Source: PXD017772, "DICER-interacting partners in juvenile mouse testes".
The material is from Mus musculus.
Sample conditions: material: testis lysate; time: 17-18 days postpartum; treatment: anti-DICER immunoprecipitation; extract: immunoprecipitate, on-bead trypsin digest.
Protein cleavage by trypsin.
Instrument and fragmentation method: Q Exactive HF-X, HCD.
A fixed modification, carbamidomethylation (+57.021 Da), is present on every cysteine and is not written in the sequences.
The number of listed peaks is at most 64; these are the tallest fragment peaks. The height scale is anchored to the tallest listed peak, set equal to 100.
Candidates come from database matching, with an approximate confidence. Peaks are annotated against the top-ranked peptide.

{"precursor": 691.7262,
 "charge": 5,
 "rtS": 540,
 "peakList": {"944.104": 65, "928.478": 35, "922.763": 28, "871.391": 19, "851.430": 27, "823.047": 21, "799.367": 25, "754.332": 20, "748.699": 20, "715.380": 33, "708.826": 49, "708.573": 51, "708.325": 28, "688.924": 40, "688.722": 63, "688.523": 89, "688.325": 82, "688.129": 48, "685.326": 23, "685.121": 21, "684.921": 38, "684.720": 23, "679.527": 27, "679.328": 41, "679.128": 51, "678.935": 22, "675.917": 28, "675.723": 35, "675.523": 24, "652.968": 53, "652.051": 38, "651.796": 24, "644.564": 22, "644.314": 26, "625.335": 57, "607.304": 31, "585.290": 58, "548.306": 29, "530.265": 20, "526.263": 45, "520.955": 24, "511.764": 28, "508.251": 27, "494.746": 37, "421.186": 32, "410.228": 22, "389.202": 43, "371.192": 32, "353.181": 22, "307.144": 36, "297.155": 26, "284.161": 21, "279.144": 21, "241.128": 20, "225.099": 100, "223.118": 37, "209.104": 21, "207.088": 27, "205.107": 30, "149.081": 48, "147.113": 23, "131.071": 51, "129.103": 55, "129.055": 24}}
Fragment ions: 147.113: y1 +K; 307.144: y2 +C; 421.186: y3 +N; 799.367: y21+++; 823.047: y22+++ +A; 944.104: y25+++ +PEH; 225.099: b2 +HS; 526.263: b5 +TTV; 625.335: b6 +V; 851.430: b8 +PE; 494.746: b9++ +H; 530.265: b10++ +A; 129.103: y1-H2O; 207.088: b2-H2O; 508.251: b5-H2O; 688.129: parent-H2O^5; 688.325: parent-NH3^5; 389.202: STTV internal; 688.523: parent-NH3^5 M+1; 688.722: parent-NH3^5 M+2; 688.924: parent-NH3^5 M+3
Best hit: HSTTVVPEHAAHQGATRPSLENHDQM[Oxidation]SVNCK, 0.90
Mods: oxidation on M26
Calculated monoisotopic mass: 3453.5902 Da
Precursor error: +1.3 ppm
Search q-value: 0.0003
Protein match: Endoribonuclease Dicer (Dicer1, Q8R418)
Precursor neutral mass: 3453.595 Da